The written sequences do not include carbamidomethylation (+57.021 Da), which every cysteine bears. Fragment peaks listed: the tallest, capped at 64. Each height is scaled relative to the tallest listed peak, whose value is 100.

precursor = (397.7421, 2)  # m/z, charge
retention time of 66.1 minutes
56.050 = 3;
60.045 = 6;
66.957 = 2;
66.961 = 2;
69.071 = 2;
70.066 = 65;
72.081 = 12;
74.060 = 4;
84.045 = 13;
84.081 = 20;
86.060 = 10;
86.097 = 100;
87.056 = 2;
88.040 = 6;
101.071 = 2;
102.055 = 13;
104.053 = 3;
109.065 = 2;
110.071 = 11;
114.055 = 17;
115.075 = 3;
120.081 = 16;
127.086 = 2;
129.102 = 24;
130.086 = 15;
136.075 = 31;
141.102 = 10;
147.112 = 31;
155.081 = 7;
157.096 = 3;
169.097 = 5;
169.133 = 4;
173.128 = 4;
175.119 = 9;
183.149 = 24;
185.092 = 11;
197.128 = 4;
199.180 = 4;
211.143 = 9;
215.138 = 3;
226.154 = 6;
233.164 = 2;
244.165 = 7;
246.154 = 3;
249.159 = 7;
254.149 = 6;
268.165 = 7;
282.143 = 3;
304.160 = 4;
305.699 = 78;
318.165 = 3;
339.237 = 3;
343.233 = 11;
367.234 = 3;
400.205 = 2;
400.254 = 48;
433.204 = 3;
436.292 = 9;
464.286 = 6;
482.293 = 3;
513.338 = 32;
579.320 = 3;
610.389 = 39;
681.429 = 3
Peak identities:
147.112  y1 +K
343.233  y3 +PV
400.254  y4 +G
513.338  y5 +L
610.389  y6 +P
305.699  y6++
681.429  y7 +A
114.055  b1 +[Acetyl]-A
185.092  b2 +A
282.143  b3 +P
129.102  y1-H2O
130.086  y1-NH3
86.060  a1
157.096  a2
254.149  a3
127.086  int. GP-CO
141.102  int. AP-CO
155.081  int. GP
169.097  int. AP
169.133  int. PV-CO
183.149  int. PL-CO
197.128  int. PV
211.143  int. PL
268.165  int. PLG
367.234  int. LGPV
464.286  int. PLGPV
70.066  imm P
72.081  imm V
84.081  imm K-NH3
86.097  imm L/I
Likeliest peptide: [Acetyl]-AAPLGPVK, probability 98%
Modified residues: acetylation on the N-terminus; Formula: C37H63N9O10; Precursor error: -0.2 ppm; Backbone bonds with an ion: 6 of 7; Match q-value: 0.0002; From protein: Probable ATP-dependent RNA helicase DHX35 (Dhx35, A2ACQ1); Position in protein: 2-9; Taxon: Mus musculus; Order taken from the database: P6-V7

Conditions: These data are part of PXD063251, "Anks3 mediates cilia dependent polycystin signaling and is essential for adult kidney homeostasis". Biological source: Mus musculus. The sample: strain: Pkd1 flox/flox; Pax8rtTA; TetOCre; material: primary kidney cell culture; extract: anti-Anks3 immunoprecipitate, 75 kDa gel band. Enzyme: trypsin. Analysis was carried out on Q Exactive Plus.